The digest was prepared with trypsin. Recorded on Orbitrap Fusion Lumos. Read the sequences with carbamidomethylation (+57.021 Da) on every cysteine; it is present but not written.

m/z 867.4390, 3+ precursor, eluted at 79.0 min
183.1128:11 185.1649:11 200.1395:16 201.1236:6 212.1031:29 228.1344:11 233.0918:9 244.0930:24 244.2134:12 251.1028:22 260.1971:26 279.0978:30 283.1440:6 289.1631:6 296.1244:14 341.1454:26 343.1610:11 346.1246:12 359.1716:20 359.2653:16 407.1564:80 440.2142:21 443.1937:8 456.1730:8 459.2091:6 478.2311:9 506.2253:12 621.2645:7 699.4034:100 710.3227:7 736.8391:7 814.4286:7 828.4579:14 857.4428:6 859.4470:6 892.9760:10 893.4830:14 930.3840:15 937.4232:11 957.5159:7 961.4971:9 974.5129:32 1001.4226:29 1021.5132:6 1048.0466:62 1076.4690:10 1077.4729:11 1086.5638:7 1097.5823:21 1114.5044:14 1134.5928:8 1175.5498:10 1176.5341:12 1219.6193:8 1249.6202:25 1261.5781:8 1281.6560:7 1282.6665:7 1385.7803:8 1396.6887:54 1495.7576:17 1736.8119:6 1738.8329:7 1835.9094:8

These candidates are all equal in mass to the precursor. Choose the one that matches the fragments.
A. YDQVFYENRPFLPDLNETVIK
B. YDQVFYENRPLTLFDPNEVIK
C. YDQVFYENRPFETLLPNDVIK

Which one? B, YDQVFYENRPLTLFDPNEVIK.

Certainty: 0.99
Matched peaks: y2 +IK at 260.1971 | y3 +V at 359.2653 | y6 +PNE at 699.4034 | y7 +D at 814.4286 | y8 +F at 961.4971 | y12 at 1385.7803 | y14(2+) +NR at 828.4579 | y15(2+) +E at 892.9760 | y16(2+) +Y at 974.5129 | y17(2+) +F at 1048.0466 | y18(2+) +V at 1097.5823 | b2 +YD at 279.0978 | b3 +Q at 407.1564 | b4 +V at 506.2253 | a2 at 251.1028 | a4 at 478.2311 | int(QV-CO) at 200.1395 | int(PN) at 212.1031 | int(QV) at 228.1344 | int(DQ) at 244.0930 | int(PNE) at 341.1454 | int(DQV) at 343.1610 | int(PNEV) at 440.2142 | int(DPNE) at 456.1730 | y15(2+) iso1 at 893.4830